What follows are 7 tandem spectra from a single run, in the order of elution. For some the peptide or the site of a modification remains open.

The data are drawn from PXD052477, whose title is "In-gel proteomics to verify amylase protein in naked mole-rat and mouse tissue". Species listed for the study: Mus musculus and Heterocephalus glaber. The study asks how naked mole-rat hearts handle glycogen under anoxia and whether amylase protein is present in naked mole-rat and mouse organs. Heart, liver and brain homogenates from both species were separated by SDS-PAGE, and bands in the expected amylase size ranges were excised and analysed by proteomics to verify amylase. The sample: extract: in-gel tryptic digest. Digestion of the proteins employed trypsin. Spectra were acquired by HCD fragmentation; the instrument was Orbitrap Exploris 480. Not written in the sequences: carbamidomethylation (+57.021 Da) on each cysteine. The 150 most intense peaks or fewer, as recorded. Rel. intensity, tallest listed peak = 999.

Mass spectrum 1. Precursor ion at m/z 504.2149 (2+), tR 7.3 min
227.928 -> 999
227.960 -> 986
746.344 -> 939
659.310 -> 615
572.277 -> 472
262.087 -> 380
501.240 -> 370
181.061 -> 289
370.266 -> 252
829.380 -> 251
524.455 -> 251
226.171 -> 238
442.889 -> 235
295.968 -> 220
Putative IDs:
1) NM[Oxidation]SSAGPDGR (confidence 0.90)
Modified residues: oxidation on M2 | Intensity explained: 47% | Stretches of unproven order: N1-M2, G6-R10
Interpreted peaks: b2 (262.087), y5 (501.240), y6 (572.277), y7 (659.310), y8 (746.344), y9-CH4SO (829.380)

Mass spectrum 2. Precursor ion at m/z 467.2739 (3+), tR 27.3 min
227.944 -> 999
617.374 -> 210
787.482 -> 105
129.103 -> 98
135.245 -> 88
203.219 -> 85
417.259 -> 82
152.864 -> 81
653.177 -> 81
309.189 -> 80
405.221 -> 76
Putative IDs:
1) KADAGGLGISIKGGR (confidence 0.60)
Interpreted peaks: y6^2+ (309.189), y4 (417.259), y6 (617.374), y8 (787.482)

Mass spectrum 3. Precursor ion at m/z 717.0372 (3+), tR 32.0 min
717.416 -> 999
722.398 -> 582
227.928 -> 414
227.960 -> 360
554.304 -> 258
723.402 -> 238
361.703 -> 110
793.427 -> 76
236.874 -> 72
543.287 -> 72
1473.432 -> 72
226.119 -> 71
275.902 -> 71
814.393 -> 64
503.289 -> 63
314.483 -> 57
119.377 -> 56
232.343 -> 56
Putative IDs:
1) ATAAEVLKDQEEAAPAPGQPR (confidence 0.60)
Interpreted peaks: b3-H2O (226.119), y7^2+ (361.703), b6 (543.287), y5 (554.304), y7 (722.398), y7 isotope (723.402), y8 (793.427)

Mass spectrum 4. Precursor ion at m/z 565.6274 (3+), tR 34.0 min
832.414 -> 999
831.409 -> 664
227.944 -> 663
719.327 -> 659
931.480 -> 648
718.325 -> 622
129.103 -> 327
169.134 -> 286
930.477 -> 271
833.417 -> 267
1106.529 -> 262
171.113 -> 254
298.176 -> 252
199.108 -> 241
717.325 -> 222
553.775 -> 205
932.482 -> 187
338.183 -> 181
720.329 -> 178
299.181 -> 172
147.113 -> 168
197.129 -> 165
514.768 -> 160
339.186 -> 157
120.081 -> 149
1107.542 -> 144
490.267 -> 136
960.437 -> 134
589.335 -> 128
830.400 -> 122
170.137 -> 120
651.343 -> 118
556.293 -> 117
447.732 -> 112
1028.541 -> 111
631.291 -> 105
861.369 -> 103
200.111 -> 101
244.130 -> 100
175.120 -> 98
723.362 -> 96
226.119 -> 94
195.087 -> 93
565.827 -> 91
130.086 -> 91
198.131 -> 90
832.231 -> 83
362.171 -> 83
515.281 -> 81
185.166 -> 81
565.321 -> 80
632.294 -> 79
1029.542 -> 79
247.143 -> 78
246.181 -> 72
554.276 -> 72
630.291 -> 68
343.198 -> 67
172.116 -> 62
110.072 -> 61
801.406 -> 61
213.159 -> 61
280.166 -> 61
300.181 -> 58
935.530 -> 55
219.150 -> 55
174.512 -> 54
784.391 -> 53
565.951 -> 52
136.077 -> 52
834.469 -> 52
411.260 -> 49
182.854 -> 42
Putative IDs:
1) KDVFVPDDKEEFVK (confidence 0.99)
Modified residues: none | Intensity explained: 19% | Stretches of unproven order: K1-D2, P6-D7, D8-K9
Interpreted peaks: imm. F (120.081), y1-H2O (129.103), y1-NH3 (130.086), y1 (147.113), y3^2+ (197.129), b2-H2O (226.119), b2 (244.130), y2 (246.181), b3 (343.198), y7^2+ (447.732), b4 (490.267), y9^2+ (553.775), y9^2+ isotope (554.276), b5 (589.335), y5 (651.343), b7-NH3 (784.391), b7 (801.406), y9 (1106.529)

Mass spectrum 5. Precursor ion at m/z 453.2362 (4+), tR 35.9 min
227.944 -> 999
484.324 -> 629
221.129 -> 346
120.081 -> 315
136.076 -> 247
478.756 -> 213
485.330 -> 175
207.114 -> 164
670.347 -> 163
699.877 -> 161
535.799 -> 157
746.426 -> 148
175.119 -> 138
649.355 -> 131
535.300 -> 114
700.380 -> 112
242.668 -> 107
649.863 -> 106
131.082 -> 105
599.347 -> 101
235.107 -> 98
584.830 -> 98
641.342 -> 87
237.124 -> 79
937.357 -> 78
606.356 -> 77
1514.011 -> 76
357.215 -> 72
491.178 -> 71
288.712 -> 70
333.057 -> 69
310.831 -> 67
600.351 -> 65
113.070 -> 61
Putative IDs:
1) TFYTEVLNEPERRR (confidence 0.99)
Modified residues: none | Intensity explained: 34% | Stretches of unproven order: T1-Y3, N8-E9, P10-R13
Interpreted peaks: imm. F (120.081), imm. Y (136.076), y1 (175.119), a2 (221.129), y5^2+ (357.215), y7^2+ (478.756), y8^2+ (535.300), y9^2+ (584.830), y10^2+ (649.355), y11^2+ (699.877), y11^2+ isotope (700.380)

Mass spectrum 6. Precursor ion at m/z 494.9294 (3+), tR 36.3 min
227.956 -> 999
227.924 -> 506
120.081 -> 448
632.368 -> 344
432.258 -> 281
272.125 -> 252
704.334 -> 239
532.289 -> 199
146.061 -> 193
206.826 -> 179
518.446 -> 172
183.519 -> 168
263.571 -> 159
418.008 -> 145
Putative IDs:
1) FRVEDGFSLKER (confidence 0.90)
Modified residues: none | Intensity explained: 35% | Stretches of unproven order: F1-E4, D5-G6, S8-L9, K10-R12
Interpreted peaks: imm. F (120.081), y3 (432.258), b4 (532.289), y5 (632.368), b6 (704.334)

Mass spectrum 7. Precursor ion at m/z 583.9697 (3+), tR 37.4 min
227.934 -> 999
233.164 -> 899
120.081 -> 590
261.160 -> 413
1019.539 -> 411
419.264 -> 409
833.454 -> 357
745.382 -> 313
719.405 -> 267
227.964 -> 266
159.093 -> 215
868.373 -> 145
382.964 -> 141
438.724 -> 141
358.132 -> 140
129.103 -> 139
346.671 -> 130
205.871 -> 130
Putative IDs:
1) IFINNEWNNSVSGKK (confidence 0.90)
Modified residues: none | Intensity explained: 66% | Stretches of unproven order: I1-F2, I3-E6, N9-V11, S12-K15
Interpreted peaks: imm. F (120.081), y1-H2O (129.103), imm. W (159.093), a2 (233.164), b2 (261.160), y4 (419.264), y7 (719.405), y13^2+ (745.382), y8 (833.454), y9 (1019.539)